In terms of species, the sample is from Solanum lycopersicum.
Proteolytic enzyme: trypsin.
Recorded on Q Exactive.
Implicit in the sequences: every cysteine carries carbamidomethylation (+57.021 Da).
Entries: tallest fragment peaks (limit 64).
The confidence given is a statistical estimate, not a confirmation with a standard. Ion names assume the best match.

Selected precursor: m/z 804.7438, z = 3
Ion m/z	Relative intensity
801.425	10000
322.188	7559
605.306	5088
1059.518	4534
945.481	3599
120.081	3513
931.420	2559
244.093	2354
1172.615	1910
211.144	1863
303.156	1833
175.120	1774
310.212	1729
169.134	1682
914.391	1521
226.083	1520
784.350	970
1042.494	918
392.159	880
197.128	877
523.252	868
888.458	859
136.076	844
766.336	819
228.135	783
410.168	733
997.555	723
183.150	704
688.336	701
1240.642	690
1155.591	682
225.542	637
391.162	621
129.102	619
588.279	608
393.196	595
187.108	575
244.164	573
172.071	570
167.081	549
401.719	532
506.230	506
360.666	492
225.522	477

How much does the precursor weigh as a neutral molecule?
It comes to 2411.210 Da, via (m/z − 1.00728) × 3.

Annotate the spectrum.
[(175.120, "y1+ +R"), (322.188, "y2+ +F"), (605.306, "y5+ +PAD"), (303.156, "y5++"), (801.425, "y7+ +PV"), (888.458, "y8+ +S"), (945.481, "y9+ +G"), (1059.518, "y10+ +N"), (1172.615, "y11+ +L"), (244.093, "b2+ +EN"), (784.350, "b7+"), (931.420, "b8+ +F"), (588.279, "y5-NH3+"), (1042.494, "y10-NH3+"), (1155.591, "y11-NH3+"), (226.083, "b2-H2O+"), (410.168, "b4-H2O+"), (523.252, "b5-H2O+"), (766.336, "b7-H2O+"), (914.391, "b8-NH3+"), (169.134, "internal PV-CO"), (172.071, "internal NG"), (183.150, "internal PI-CO"), (197.128, "internal PV"), (211.144, "internal PI"), (228.135, "internal IN"), (310.212, "internal PIV"), (391.162, "internal NEF"), (688.336, "internal PSINEF"), (120.081, "immonium F")]

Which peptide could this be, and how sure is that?
ENPSINEFPIVLNGSPVPADFR (secure, 99%)

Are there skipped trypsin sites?
The peptide contains none.